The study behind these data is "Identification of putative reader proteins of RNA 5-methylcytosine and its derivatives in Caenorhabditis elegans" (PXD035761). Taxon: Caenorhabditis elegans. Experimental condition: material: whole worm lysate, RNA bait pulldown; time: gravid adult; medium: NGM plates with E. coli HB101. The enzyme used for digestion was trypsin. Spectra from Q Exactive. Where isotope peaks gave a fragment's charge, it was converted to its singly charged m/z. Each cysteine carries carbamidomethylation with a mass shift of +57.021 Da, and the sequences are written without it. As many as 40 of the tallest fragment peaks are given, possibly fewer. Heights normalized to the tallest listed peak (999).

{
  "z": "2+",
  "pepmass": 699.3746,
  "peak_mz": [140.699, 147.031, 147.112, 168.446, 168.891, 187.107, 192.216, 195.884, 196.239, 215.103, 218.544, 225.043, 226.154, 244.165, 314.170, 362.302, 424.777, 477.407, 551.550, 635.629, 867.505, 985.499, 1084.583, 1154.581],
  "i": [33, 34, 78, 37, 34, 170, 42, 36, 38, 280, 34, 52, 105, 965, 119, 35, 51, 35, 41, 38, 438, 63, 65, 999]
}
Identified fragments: {"y1 +K": 147.112, "y2 +P": 244.165, "y8": 985.499, "y9 +V": 1084.583, "b2 +DV": 215.103, "b3 +V": 314.170, "b10": 1154.581, "y2-H2O": 226.154, "a2": 187.107}
First choice: DVVVDVQRQDPK
Match probability: 90%
Next best: n/a
Modifications: none | Elemental formula: C59H100N18O21 | Monoisotopic mass: 1396.7310 Da | Mass error: +2.6 ppm | Explained intensity: 74% | Cleavages seen: 5 of 11 | Protein match: RNA helicase (ddx-19, Q22308) | Taxon: Caenorhabditis elegans | Measured neutral mass: 1396.735 Da